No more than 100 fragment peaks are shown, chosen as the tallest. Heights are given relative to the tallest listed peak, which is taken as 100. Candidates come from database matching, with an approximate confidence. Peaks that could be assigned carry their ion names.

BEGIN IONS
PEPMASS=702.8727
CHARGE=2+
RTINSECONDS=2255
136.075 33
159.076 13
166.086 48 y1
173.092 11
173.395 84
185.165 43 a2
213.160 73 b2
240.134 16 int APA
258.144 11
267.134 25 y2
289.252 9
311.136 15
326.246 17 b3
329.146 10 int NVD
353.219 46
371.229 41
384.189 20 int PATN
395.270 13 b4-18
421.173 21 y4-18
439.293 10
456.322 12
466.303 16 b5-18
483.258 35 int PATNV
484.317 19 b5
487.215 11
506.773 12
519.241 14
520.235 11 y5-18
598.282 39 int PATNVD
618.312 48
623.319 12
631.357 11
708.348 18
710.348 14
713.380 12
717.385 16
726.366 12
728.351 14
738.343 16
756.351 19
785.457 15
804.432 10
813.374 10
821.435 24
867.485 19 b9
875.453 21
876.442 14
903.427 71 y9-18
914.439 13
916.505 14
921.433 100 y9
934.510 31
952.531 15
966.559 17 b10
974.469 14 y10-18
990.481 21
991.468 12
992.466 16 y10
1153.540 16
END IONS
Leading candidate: VLISAPATNVDGTF
Probability correct: 0.99
PTMs: none
Elemental formula: C63H101N15O21
Mass error: +0.9 ppm
Explained intensity: 47%
Backbone bonds with an ion: 8 of 13
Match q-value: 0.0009
Protein's organism: Ferrimicrobium acidiphilum
Precursor neutral mass: 1403.731 Da

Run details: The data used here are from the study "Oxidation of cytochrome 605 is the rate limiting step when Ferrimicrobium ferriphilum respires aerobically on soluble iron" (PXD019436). Sample from Ferrimicrobium acidiphilum DSM 19497. The sample: run type: fraction series; strain: DSM 19497; material: cells; fraction: basic reverse phase fraction 10. Proteins were digested with trypsin. The spectra come from Orbitrap Fusion, and fragmentation was by HCD.